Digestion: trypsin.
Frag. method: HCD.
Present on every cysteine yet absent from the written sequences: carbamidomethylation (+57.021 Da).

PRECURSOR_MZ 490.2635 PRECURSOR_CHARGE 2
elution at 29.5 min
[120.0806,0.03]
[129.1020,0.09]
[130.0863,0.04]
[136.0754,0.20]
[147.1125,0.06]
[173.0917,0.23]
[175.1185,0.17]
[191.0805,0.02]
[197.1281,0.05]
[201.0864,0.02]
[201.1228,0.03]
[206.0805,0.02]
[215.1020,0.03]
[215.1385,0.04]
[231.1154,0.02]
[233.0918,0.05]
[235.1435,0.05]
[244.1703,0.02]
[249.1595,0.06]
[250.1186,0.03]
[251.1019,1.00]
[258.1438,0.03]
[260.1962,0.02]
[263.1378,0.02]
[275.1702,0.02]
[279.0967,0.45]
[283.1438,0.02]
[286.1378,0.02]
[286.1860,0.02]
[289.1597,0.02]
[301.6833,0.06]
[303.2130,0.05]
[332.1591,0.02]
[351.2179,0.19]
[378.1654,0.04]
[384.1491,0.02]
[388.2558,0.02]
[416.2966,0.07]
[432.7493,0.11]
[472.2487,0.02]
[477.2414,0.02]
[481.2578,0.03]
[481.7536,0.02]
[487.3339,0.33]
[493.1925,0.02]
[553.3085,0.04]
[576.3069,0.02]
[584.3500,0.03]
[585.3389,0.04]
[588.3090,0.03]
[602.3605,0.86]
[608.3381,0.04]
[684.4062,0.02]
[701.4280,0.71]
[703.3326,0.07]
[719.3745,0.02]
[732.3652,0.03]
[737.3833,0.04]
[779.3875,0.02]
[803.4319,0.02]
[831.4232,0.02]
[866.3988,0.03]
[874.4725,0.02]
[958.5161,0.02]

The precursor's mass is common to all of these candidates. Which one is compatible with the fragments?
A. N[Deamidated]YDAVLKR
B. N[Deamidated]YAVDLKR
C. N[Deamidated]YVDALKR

Best fit: C

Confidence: high, 99%
Peak labels: 175.1185 (y1); 303.2130 (y2); 416.2966 (y3); 487.3339 (y4); 244.1703 (y4++); 602.3605 (y5); 301.6833 (y5++); 701.4280 (y6); 351.2179 (y6++); 432.7493 (y7++); 279.0967 (b2); 378.1654 (b3); 493.1925 (b4); 286.1860 (y2-NH3); 584.3500 (y5-H2O); 585.3389 (y5-NH3); 684.4062 (y6-NH3); 251.1019 (a2); 481.2578 (precursor-H2O++); 481.7536 (precursor-NH3++); 215.1020 (int. VD); 235.1435 (int. YV-CO); 263.1378 (int. YV); 286.1378 (int. VDA); 136.0754 (imm. Y)